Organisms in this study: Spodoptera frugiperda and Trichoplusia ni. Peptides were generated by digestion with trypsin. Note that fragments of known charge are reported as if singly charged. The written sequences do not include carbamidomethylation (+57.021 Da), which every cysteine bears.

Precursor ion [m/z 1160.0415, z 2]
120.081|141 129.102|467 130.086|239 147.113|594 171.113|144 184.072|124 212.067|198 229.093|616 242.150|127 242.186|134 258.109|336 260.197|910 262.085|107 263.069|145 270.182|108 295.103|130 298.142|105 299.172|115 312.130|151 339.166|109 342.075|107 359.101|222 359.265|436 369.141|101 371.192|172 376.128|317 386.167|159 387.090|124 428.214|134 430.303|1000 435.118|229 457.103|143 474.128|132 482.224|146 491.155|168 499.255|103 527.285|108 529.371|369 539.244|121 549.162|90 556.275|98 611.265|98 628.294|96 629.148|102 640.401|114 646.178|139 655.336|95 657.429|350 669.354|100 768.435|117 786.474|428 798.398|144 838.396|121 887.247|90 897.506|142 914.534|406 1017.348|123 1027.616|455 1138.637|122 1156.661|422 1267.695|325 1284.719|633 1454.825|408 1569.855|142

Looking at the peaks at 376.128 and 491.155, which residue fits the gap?
The gap equals 115.027 and corresponds to aspartate (D), which has a residue mass of 115.027.

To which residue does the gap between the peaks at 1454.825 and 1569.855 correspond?
The peaks are 115.030 apart, matching aspartate (D) with residue mass 115.027.

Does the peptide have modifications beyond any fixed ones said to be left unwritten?
Yes. On the peptide: oxidation on M3.

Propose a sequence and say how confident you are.
NNM(ox)DGDSDGIQELQEQVAVLK [very strong, 99%]

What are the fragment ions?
{"y4": 430.303, "y2": 260.197, "y11": 1284.719, "b2": 229.093, "y1": 147.113, "y1-H2O": 129.102, "y9": 1027.616, "y3": 359.265, "y7": 786.474, "y10": 1156.661, "y13": 1454.825, "y8": 914.534, "y5": 529.371, "y6": 657.429, "internal QE": 258.109, "y11-NH3": 1267.695, "b3": 376.128, "y1-NH3": 130.086, "internal M(ox)DGD": 435.118, "b3-NH3": 359.101, "b2-NH3": 212.067, "internal IQE": 371.192, "b4": 491.155, "internal QEQ": 386.167, "b3-CH4SO": 312.130, "internal M(ox)D": 263.069, "internal GI": 171.113, "y8-NH3": 897.506, "y14": 1569.855, "b6-NH3": 646.178, "y2-H2O": 242.186, "internal GIQE": 428.214, "b4-NH3": 474.128, "internal IQ": 242.150, "internal GIQ": 299.172, "y6-NH3": 640.401, "internal VAV": 270.182, "internal NM(ox)": 262.085, "internal QELQ": 499.255}

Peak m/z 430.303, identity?
m/z 430.303: y4, the last 4 residues (AVLK), charge 1+.

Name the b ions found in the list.
b2, b3 and b4.